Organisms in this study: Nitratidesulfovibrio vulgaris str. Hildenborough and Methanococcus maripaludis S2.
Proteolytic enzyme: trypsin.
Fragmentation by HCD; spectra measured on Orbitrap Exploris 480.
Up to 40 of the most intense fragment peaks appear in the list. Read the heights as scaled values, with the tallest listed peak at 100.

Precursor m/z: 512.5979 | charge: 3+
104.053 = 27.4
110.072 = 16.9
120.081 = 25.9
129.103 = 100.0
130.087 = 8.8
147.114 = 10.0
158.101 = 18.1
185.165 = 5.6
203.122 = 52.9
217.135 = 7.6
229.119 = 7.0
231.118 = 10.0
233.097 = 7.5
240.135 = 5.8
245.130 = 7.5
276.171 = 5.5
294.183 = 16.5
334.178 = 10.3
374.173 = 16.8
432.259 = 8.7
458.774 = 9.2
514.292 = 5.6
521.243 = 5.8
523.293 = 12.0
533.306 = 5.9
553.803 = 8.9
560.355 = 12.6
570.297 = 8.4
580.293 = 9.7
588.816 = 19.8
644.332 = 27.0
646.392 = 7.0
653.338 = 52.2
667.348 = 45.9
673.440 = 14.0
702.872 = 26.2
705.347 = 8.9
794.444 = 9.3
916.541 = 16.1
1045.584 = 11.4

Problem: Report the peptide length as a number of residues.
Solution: It has 12 residues.

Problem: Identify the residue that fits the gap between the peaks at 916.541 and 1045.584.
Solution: The two peaks differ by 129.043; this matches glutamate (E), residue mass 129.043.

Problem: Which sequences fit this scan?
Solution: MVEMEGWLKERK 99%

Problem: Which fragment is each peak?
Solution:
147.114	y1+ +K
432.259	y3+ +ER
560.355	y4+ +K
673.440	y5+ +L
916.541	y7+ +GW
458.774	y7++
1045.584	y8+ +E
523.293	y8++
588.816	y9++ +M
653.338	y10++ +E
702.872	y11++ +V
231.118	b2+ +MV
129.103	y1-H2O+
130.087	y1-NH3+
514.292	y8-H2O++
644.332	y10-H2O++
203.122	a2+
229.119	internal-VE
104.053	imm(M)